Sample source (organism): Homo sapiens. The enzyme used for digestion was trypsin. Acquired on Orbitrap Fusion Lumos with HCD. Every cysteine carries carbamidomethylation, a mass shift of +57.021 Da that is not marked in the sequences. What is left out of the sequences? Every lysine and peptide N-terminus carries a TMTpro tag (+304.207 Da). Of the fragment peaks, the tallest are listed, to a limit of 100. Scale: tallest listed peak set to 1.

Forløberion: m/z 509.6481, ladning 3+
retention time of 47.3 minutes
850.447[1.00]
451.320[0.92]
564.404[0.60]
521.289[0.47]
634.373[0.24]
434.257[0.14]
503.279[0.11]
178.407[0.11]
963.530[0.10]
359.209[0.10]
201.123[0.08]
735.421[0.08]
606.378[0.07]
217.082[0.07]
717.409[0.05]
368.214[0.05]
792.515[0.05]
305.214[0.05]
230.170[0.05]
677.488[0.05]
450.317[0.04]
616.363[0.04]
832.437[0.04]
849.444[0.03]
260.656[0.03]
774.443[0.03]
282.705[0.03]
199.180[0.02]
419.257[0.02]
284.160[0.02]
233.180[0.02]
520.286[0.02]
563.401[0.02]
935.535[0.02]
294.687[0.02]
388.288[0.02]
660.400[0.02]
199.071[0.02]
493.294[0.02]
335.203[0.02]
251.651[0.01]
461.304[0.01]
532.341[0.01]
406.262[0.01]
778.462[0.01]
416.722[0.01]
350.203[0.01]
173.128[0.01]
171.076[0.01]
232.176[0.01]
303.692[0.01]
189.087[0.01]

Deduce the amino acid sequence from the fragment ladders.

For precursor m/z 509.6481 and charge 3+: neutral mass 1525.922 Da.

y series read C-terminus first; origin at water plus a proton (19.018):
y1 451.320: +432.302 = K(+304.21)
y2 564.404: +113.084 = L/I
y3 677.488: +113.084 = L/I
y4 792.515: +115.027 = D
Gap from the last y ion to MH+: 734.41 = an unread stretch

b ions in order from the N-terminus, measured from a proton (1.007):
b1 434.257: +433.250 = E with the terminal +304.21
b2 521.289: +87.032 = S
b3 634.373: +113.084 = L/I
b4 735.421: +101.048 = T
b5 850.447: +115.026 = D
b6 963.530: +113.083 = L/I
Taking water and the last b ion from MH+ leaves 545.39 = possibly K(+304.21) + L/I

The match is the peptide ESITDIIK. Its calculated mass is 1525.921 Da. The steps do not tell L from I, so the letters chosen there are not shown by the ladders.

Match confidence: confident
Fragment assignments:
  173.128 internal-SI-28
  189.087 internal-TD-28
  199.071 internal-TD-18
  201.123 internal-SI
  217.082 internal-TD
  282.705 y2^2+
  305.214 cleaved tag
  406.262 a1
  434.257 b1
  451.320 y1
  493.294 a2
  503.279 b2-18
  521.289 b2
  564.404 y2
  606.378 a3
  616.363 b3-18
  634.373 b3
  677.488 y3
  717.409 b4-18
  735.421 b4
  792.515 y4
  832.437 b5-18
  850.447 b5
  935.535 a6
  963.530 b6